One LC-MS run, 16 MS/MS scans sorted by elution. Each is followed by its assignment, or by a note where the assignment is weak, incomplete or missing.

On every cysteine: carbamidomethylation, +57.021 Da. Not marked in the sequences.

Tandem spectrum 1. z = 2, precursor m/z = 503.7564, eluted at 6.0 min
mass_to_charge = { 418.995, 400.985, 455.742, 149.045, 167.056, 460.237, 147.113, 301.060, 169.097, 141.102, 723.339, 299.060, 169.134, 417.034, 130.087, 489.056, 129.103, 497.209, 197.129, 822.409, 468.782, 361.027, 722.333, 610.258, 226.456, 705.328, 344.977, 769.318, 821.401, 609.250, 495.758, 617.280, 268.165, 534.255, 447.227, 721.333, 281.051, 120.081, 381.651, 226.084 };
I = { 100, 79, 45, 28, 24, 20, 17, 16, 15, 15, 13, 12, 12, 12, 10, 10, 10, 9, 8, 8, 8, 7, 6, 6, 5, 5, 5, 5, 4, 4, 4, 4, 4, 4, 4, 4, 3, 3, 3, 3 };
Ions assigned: -
Peptide matches: no confident match
Precursor neutral mass: 1005.498 Da

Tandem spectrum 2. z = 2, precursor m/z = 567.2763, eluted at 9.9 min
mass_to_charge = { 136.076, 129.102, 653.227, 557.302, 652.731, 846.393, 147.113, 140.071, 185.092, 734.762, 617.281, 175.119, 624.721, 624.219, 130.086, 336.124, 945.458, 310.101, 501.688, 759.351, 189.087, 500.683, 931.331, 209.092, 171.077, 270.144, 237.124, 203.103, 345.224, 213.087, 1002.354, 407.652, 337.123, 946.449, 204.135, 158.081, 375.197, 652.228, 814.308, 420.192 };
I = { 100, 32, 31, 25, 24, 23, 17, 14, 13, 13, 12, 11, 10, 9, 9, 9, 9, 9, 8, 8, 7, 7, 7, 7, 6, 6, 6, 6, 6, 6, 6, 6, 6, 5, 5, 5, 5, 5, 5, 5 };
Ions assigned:
- y_1, 175.119
- y_3, 345.224
- y_5, 557.302
- y_8, 846.393
- y_9, 945.458
- b_2, 189.087
- b_2-H2O, 171.077
- b_3-H2O, 270.144
Peptide matches:
  STVSSDPDAVR, probable, 95%
PTMs: none; Monoisotopic mass: 1132.5360 Da; Precursor neutral mass: 1132.538 Da

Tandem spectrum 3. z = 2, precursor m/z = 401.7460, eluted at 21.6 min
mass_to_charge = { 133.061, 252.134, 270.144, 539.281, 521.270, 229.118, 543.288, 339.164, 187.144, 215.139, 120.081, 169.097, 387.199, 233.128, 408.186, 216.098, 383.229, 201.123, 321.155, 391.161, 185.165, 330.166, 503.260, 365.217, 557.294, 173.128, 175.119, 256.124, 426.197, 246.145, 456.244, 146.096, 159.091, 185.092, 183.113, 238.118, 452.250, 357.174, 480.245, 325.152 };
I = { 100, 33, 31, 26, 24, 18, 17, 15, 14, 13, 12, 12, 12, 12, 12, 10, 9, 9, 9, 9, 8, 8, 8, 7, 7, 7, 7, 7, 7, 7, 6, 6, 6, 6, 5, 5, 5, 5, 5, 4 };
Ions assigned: -
Peptide matches: unassigned
Precursor neutral mass: 801.477 Da

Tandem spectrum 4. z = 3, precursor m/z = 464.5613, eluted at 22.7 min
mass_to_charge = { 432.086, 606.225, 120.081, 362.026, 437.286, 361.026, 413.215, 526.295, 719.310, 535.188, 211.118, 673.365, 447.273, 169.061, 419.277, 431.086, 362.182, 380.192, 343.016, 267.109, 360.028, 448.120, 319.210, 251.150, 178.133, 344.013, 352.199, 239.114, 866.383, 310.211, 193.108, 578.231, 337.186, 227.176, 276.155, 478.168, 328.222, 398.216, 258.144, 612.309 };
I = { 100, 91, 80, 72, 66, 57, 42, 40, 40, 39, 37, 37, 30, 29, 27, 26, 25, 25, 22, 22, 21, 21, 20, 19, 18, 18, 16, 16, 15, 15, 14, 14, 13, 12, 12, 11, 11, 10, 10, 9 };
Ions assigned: -
Peptide matches: unassigned
Precursor neutral mass: 1390.662 Da

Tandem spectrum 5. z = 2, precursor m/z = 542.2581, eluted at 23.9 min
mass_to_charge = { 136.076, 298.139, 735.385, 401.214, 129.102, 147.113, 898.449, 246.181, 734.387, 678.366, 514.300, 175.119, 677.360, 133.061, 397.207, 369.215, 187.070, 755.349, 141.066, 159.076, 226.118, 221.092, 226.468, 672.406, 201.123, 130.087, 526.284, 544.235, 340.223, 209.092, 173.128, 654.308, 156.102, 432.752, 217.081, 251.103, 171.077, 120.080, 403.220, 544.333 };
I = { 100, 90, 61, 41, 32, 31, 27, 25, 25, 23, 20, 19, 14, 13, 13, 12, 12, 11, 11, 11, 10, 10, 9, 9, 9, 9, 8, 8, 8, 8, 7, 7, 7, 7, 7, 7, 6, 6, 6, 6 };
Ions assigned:
- y_1, 175.119
- y_3, 401.214
- y_4, 514.300
- y_5, 677.360
- y_6, 734.387
- b_2, 187.070
- a_2, 159.076
- Y immonium, 136.076
Peptide matches:
  ADYGYIPER, probable, 95%
PTMs: none; Monoisotopic mass: 1082.5033 Da; Precursor neutral mass: 1082.502 Da

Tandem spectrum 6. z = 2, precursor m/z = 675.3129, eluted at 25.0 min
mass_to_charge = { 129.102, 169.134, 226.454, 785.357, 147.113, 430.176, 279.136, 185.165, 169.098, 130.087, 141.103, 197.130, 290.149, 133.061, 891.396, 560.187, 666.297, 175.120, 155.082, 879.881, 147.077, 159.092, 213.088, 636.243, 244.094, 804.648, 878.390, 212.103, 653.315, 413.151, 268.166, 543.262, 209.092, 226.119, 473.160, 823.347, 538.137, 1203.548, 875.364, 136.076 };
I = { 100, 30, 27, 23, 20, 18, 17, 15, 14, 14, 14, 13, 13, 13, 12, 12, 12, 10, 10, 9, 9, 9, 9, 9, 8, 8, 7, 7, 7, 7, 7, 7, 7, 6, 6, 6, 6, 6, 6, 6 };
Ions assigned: -
Peptide matches: unknown
Precursor neutral mass: 1348.611 Da

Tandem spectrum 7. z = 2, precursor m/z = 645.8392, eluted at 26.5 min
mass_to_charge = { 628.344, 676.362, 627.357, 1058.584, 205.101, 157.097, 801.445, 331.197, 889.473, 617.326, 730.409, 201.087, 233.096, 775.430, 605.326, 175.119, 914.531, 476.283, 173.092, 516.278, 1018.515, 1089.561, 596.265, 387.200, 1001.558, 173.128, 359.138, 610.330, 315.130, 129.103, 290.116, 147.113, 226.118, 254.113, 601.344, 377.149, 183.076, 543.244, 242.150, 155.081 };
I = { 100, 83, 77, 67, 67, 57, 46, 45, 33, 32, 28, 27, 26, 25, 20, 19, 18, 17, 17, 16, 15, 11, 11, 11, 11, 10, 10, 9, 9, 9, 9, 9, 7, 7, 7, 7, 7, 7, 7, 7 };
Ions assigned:
- y_1, 147.113
- y_3, 331.197
- y_5, 516.278
- y_6, 617.326
- y_7, 730.409
- y_8, 801.445
- y_9, 914.531
- y_10, 1001.558
- y_11, 1058.584
- b_2, 233.096
- b_3, 290.116
- b_4, 377.149
- y_1-H2O, 129.103
- b_4-H2O, 359.138
- a_2, 205.101
Peptide matches:
  TMGSLALTGQPSK, confident, 99%
PTMs: none; Monoisotopic mass: 1289.6649 Da; Precursor neutral mass: 1289.664 Da
Apparently also in the isolation window: EAAENVAESLTR (2+, m/z 645.32): y_1 175.119, b_2 201.087, y_4 476.283, y_5 605.326, y_6 676.362, y_7 775.430, y_8 889.473, y_9 1018.515

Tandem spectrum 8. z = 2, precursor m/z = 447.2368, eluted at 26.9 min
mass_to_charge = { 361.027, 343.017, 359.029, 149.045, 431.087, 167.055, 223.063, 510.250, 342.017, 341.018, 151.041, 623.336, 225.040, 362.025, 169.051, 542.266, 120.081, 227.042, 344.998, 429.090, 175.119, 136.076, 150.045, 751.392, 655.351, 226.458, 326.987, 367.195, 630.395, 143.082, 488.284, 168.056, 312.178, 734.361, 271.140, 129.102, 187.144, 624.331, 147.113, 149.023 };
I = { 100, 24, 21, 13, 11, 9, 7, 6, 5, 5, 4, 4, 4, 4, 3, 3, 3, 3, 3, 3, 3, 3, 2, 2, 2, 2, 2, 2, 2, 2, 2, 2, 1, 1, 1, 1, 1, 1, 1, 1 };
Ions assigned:
- y_1, 175.119
- y_4, 510.250
- y_5, 623.336
- y_6, 751.392
- b_2, 143.082
- b_3, 271.140
- y_6-NH3, 734.361
- b_4-NH3, 367.195
- F immonium, 120.081
Peptide matches:
  AAQLGFMR, likely, 65%
Precursor neutral mass: 892.459 Da

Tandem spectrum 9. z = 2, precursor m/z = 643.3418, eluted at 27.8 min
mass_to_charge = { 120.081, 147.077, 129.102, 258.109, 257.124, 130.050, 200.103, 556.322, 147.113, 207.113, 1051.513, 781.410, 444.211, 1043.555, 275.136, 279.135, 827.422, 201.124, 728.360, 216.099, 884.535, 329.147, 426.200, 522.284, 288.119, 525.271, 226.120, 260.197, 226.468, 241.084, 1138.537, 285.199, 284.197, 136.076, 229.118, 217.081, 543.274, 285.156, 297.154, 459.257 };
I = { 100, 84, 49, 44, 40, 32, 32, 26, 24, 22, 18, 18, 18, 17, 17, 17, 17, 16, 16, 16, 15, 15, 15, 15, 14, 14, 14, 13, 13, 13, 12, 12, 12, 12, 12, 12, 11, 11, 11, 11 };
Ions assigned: -
Peptide matches: no confident match
Precursor neutral mass: 1284.669 Da

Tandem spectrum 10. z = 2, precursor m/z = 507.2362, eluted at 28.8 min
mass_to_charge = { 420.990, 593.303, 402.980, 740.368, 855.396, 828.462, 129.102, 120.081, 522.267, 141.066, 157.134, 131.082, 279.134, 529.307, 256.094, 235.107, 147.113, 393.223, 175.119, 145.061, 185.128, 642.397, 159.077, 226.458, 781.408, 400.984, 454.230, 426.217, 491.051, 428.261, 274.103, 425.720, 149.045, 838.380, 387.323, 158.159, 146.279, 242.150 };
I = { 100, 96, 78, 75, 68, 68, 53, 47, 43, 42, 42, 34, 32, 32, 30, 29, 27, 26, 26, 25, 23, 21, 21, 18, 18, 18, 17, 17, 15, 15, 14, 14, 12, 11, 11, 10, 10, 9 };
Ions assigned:
- y_1, 175.119
- y_3, 393.223
- y_4, 522.267
- y_5, 593.303
- y_6, 740.368
- y_7, 855.396
- b_2, 159.077
- b_3, 274.103
- y_7-NH3, 838.380
- b_2-H2O, 141.066
- b_3-H2O, 256.094
- a_2, 131.082
- F immonium, 120.081
Peptide matches:
  GTDFAEFAR, probable, 95%
PTMs: none; Monoisotopic mass: 1012.4614 Da; Precursor neutral mass: 1012.458 Da

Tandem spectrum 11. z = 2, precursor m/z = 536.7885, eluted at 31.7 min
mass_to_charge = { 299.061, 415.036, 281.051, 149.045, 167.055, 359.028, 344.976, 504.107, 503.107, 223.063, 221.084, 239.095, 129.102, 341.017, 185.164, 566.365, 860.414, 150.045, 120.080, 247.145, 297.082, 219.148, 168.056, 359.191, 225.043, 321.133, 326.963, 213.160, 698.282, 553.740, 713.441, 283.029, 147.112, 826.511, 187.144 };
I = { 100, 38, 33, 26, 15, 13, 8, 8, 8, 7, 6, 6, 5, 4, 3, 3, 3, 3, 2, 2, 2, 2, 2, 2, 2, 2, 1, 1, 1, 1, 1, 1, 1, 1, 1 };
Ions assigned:
- y_1, 147.112
- y_3, 359.191
- y_8, 860.414
- b_2, 213.160
- y_1-H2O, 129.102
- a_2, 185.164
Peptide matches:
  VIALDMAPDK, unlikely, 35%
Precursor neutral mass: 1071.562 Da

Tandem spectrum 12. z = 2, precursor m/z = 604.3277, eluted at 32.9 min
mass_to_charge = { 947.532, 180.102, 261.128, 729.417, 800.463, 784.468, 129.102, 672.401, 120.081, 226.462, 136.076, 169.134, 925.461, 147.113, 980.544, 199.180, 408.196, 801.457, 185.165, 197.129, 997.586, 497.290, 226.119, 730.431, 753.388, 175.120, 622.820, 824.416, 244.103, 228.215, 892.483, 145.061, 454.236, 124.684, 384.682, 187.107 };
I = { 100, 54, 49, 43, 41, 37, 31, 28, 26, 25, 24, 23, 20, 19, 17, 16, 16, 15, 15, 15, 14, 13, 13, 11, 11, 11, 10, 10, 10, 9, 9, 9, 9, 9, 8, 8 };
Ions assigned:
- y_1, 175.120
- y_6, 672.401
- y_7, 729.417
- y_8, 800.463
- y_9, 947.532
- b_2, 261.128
- b_3, 408.196
- b_2-CH4SO, 197.129
- int. AGP, 226.119
- F immonium, 120.081
Peptide matches:
  IM[Oxidation]FAGPVTTVR, probable, 85%
PTMs: oxidation on M2; Monoisotopic mass: 1206.6431 Da; Precursor neutral mass: 1206.641 Da

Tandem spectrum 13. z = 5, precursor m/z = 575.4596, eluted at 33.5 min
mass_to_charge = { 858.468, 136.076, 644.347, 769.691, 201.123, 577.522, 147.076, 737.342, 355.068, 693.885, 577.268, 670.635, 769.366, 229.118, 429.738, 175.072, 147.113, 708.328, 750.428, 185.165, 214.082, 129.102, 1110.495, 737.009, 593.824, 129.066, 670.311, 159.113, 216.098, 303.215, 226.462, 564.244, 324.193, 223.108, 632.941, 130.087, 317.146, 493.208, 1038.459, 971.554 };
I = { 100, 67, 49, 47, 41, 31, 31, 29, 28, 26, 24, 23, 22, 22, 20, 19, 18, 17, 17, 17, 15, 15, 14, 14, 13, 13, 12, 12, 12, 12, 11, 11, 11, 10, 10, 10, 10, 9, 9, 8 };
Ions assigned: -
Peptide matches: no confident match
Precursor neutral mass: 2872.262 Da

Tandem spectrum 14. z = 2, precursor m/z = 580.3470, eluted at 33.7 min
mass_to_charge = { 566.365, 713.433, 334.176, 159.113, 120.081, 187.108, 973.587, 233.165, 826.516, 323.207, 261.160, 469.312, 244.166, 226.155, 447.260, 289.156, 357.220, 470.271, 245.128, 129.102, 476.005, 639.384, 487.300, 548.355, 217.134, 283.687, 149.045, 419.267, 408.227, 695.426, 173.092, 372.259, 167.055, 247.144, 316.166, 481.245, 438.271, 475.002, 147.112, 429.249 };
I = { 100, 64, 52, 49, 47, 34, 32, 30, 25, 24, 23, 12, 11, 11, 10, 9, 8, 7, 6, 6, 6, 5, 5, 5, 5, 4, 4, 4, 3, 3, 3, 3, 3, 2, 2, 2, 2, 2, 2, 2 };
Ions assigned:
- y_6, 713.433
- y_6++, 357.220
- y_7, 826.516
- y_8, 973.587
- y_8++, 487.300
- b_2, 187.108
- b_3, 334.176
- b_4, 447.260
- y_6-H2O, 695.426
- b_3-H2O, 316.166
- b_4-H2O, 429.249
- a_2, 159.113
- a_4, 419.267
- int. AT, 173.092
- int. FL-CO, 233.165
- int. VF, 247.144
- int. FL, 261.160
- F immonium, 120.081
Peptide matches:
  SVFLATVK[Acetyl]PR, unlikely, 35%
Precursor neutral mass: 1158.679 Da

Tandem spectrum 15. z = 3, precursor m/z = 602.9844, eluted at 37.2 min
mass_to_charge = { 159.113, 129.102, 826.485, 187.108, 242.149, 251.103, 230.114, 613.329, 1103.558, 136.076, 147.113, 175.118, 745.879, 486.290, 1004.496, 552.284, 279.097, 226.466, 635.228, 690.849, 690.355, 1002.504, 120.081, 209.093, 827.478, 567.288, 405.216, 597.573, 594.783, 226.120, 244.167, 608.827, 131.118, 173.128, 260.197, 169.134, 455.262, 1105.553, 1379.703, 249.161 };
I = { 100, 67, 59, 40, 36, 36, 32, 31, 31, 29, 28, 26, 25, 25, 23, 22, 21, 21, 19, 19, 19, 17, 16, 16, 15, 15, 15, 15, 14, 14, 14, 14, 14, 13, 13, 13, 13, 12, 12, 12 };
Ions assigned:
- y_1, 147.113
- y_2, 260.197
- y_4, 486.290
- y_9, 1002.504
- y_10, 1103.558
- y_10++, 552.284
- y_11++, 608.827
- y_12, 1379.703
- y_12++, 690.355
- b_2, 187.108
- y_1-H2O, 129.102
- y_13-NH3++, 745.879
- a_2, 159.113
- int. IQY, 405.216
- Y immonium, 136.076
Peptide matches:
  SVIQYLTSDEGKPELK, probable, 95%
PTMs: none; Monoisotopic mass: 1805.9411 Da; Precursor neutral mass: 1805.931 Da

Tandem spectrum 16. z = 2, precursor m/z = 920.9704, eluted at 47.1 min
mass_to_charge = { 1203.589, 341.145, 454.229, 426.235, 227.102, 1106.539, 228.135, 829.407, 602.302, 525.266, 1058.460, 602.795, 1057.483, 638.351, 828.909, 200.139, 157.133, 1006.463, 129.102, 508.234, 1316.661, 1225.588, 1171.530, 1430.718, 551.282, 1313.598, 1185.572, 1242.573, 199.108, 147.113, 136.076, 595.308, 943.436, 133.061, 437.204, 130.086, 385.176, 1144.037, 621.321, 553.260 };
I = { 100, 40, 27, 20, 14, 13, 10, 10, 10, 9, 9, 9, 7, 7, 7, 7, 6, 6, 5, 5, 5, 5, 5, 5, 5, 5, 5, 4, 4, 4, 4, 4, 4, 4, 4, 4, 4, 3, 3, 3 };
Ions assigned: -
Peptide matches: unknown
Precursor neutral mass: 1839.926 Da

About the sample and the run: Recorded for this sample: organism: Mycobacterium smegmatis; material: cell lysate immunoprecipitate; treatment: anti-FLAG pull-down; time: 12 h growth. Digestion of the proteins employed trypsin. Instrument used: orbitrap. Fragmentation used: HCD.